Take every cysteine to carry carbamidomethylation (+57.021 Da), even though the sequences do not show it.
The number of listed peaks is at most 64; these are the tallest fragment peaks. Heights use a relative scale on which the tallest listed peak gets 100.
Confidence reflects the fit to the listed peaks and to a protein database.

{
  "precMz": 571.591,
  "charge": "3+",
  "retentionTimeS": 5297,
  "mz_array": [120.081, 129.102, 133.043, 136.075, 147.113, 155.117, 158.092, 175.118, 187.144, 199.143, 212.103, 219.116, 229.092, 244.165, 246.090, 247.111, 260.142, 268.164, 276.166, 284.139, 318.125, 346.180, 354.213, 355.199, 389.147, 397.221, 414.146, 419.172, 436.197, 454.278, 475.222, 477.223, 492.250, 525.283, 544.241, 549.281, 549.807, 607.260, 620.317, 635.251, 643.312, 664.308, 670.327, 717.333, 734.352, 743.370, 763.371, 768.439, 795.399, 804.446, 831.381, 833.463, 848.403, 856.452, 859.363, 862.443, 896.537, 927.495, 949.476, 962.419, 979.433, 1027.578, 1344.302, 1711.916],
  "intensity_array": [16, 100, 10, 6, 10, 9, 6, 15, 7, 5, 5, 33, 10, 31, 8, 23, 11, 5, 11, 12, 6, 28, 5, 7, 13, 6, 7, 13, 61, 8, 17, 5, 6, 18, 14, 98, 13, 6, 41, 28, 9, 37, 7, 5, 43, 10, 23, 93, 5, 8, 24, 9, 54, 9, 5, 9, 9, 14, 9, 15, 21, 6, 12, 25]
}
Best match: M[Oxidation]VVECVMNNAICTR
Certainty: almost certain, 99%
Formula: C67H117N21O23S4
Theoretical neutral mass: 1711.7514 Da
Share of listed intensity explained: 44%
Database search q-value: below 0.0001
Protein match: Fatty acid-binding protein 5 (Fabp5, P55053)
Species: Rattus norvegicus
Neutral mass: 1711.751 Da
Interpreted peaks: y4 at 549.281; y3 at 436.197; y7 at 848.403; y5 at 620.317; a2 at 219.116; b3 at 346.180; b5 at 635.251; y7-NH3 at 831.381; b2 at 247.111; b4 at 475.222; y1 at 175.118; y8-NH3 at 962.419; int. VEC at 389.147; y3-NH3 at 419.172; y2 at 276.166; imm. C(cam) at 133.043; int. NN at 229.092; int. MN at 246.090; a5 at 607.260; y1-NH3 at 158.092; y6-NH3 at 717.333; int. VV at 199.143

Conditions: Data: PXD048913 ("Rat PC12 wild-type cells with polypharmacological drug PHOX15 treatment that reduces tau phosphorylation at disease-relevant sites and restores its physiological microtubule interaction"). Sampled organism(s): Rattus norvegicus. The digest was prepared with trypsin. Mass spectrometer used: Q Exactive.